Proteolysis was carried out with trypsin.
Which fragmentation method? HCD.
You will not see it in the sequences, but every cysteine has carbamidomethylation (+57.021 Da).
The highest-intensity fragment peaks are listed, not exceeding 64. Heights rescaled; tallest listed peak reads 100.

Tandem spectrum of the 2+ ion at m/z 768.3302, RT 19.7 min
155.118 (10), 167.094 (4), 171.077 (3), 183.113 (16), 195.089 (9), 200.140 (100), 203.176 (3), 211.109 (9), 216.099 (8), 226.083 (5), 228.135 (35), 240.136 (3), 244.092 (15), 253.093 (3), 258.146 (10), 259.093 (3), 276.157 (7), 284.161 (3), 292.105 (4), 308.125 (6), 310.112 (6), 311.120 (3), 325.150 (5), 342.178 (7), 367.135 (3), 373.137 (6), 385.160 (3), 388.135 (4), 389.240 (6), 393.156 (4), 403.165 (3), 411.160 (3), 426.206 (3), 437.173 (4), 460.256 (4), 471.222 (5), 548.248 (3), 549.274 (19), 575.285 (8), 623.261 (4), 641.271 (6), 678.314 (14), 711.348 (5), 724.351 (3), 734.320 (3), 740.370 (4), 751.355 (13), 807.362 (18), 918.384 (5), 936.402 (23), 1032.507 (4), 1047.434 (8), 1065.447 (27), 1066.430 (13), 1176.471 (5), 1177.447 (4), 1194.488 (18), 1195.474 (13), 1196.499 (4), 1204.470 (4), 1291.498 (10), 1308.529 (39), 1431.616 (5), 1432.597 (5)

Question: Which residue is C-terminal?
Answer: Lysine (K).

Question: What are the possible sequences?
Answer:
- NLNEEEEECLEK 0.99

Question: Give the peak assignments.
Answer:
| m/z | ion |
|---|---|
| 200.140 | a2 |
| 211.109 | b2-17 |
| 216.099 | internal-NE-28 |
| 226.083 | internal-NE-18 |
| 228.135 | b2 |
| 244.092 | internal-NE |
| 258.146 | y2-18 |
| 259.093 | internal-EE |
| 276.157 | y2 |
| 325.150 | b3-17 |
| 342.178 | b3 |
| 373.137 | internal-NEE |
| 388.135 | internal-EEE |
| 389.240 | y3 |
| 403.165 | internal-ECL |
| 471.222 | b4 |
| 549.274 | y4 |
| 678.314 | y5 |
| 807.362 | y6 |
| 918.384 | y7-18 |
| 936.402 | y7 |
| 1047.434 | y8-18 |
| 1065.447 | y8 |
| 1176.471 | y9-18 |
| 1194.488 | y9 |
| 1291.498 | y10-17 |
| 1308.529 | y10 |

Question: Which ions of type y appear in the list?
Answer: y2, y3, y4, y5, y6, y7, y8, y9 and y10.

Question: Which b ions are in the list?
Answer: b2, b3 and b4.

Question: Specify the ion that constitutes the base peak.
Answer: Peak m/z 200.140 -> a2: the first 2 residues (NL), charge 1+, minus CO.

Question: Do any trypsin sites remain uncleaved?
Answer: There are none.